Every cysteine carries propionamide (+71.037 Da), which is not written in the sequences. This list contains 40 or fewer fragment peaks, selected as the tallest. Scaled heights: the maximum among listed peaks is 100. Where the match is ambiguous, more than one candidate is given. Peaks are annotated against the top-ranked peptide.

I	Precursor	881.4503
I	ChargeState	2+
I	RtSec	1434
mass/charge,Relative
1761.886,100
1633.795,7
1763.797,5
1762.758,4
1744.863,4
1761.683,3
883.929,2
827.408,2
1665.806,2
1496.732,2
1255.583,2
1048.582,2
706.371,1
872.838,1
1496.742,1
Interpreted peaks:
ion	m/z
y7	827.408
b9	1048.582
y11	1255.583
y13	1496.732
y14	1633.795
precursor	1761.886
Rank 1: KHQLLEADISAHEDR
Confidence: 90%
Alternatives: -
Calculated monoisotopic mass: 1760.8806 Da | Precursor error: +3.1 ppm | Share of listed intensity explained: 83% | Cleavages seen: 5 of 14 | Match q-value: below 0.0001 | From protein: Spectrin alpha chain, non-erythrocytic 1 (SPTAN1, Q13813) | Species: Homo sapiens | Order not fixed by the main ion series: Q3-L4, L5-D8, S10-R15

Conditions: The sample was taken from Homo sapiens. Recorded for this sample: material: cerebral cortex; clinical group: chronic traumatic encephalopathy; extract: sarkosyl-insoluble fraction. Peptides were produced with trypsin as the protease. MS used: timsTOF Pro.